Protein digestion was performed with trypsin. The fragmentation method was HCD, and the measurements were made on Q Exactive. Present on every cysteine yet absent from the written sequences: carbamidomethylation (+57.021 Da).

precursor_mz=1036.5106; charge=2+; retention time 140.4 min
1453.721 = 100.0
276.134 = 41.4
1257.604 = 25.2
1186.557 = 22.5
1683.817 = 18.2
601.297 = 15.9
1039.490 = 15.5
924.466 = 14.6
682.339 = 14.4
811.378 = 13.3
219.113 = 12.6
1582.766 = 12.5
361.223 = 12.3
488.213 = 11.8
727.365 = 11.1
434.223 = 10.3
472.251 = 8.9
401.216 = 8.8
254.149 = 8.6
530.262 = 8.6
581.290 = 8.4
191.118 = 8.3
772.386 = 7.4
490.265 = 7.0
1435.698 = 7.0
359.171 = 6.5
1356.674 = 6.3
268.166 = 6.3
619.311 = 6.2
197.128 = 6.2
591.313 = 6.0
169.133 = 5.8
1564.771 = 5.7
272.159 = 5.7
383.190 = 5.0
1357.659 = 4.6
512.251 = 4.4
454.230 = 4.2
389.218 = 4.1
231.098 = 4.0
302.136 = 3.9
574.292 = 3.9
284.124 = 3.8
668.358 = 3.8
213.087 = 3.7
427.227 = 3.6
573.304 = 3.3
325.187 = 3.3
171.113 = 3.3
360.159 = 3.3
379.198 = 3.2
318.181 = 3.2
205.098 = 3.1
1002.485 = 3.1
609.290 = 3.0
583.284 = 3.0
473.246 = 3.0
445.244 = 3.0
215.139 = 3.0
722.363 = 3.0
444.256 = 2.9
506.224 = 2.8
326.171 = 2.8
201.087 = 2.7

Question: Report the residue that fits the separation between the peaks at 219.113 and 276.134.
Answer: The residue matching the gap of 57.021 is glycine (G), residue mass 57.021.

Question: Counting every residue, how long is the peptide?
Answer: 19 residues.

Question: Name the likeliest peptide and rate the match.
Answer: AFGLTEPVAFDIETFGTEK, very high

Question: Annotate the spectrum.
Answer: {"1453.721": "y13", "276.134": "b3", "1257.604": "y11", "1186.557": "y10", "1683.817": "y15", "601.297": "b6-H2O", "1039.490": "y9", "924.466": "y8", "682.339": "y6", "811.378": "y7", "219.113": "b2", "1582.766": "y14", "361.223": "a4", "727.365": "y13²⁺", "434.223": "y4", "472.251": "b5-H2O", "254.149": "internal-GLT-H2O", "530.262": "internal-PVAFD", "581.290": "y5", "191.118": "a2", "490.265": "b5", "1435.698": "y13-H2O", "1356.674": "y12", "268.166": "internal-PVA", "619.311": "b6", "197.128": "internal-PV", "591.313": "a6", "169.133": "internal-PV-CO", "1564.771": "y14-H2O", "272.159": "internal-GLT", "389.218": "b4", "231.098": "internal-TE", "213.087": "internal-TE-H2O", "171.113": "internal-GL", "318.181": "internal-FGL", "205.098": "internal-FG", "215.139": "internal-LT", "326.171": "internal-EPV"}

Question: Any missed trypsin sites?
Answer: Zero.

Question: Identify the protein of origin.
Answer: S-adenosylmethionine synthase (metK, O67222), residues 296 to 314.

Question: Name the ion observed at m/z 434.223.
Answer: The signal at m/z 434.223 corresponds to y4, namely the last 4 residues (GTEK), charge 1+.

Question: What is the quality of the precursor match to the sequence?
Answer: Referenced to the computed m/z of 1036.5148, the error is -4.0 ppm.